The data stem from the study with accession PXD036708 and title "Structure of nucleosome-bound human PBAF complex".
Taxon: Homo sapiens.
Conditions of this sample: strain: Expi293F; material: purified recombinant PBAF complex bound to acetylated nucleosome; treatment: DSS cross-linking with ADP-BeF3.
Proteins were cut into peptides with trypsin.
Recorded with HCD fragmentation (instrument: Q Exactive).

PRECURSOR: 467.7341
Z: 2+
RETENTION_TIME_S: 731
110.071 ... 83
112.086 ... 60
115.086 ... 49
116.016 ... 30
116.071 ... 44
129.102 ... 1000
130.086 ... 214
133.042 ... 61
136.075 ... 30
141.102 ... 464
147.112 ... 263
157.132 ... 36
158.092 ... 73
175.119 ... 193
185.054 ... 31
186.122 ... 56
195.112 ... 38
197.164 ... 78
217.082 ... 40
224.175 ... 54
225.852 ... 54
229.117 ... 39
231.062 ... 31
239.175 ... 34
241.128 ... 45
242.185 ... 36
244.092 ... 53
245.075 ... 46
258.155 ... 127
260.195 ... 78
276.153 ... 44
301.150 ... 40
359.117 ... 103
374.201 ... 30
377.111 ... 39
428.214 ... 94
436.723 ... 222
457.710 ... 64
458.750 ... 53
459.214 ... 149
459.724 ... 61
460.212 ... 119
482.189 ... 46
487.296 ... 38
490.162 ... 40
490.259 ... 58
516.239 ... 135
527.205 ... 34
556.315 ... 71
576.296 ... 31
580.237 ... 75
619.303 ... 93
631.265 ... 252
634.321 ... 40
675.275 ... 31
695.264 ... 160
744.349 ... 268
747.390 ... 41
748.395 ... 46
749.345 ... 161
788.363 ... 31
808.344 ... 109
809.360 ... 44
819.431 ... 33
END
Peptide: K(cam)DDQMLK
Confidence in the match: 65%
Other possibilities: (cam)-KDDQMLK - 20%
These differ only in where the modification sits.
Observed mass: 933.454 Da
Annotation, assuming the first: 129.102 -> y1-H2O | 130.086 -> y1-NH3 | 147.112 -> y1 | 242.185 -> y2-H2O | 260.195 -> y2 | 301.150 -> b2 | 527.205 -> b4-NH3 | 634.321 -> y5 | 675.275 -> b5 | 749.345 -> y6 | 788.363 -> b6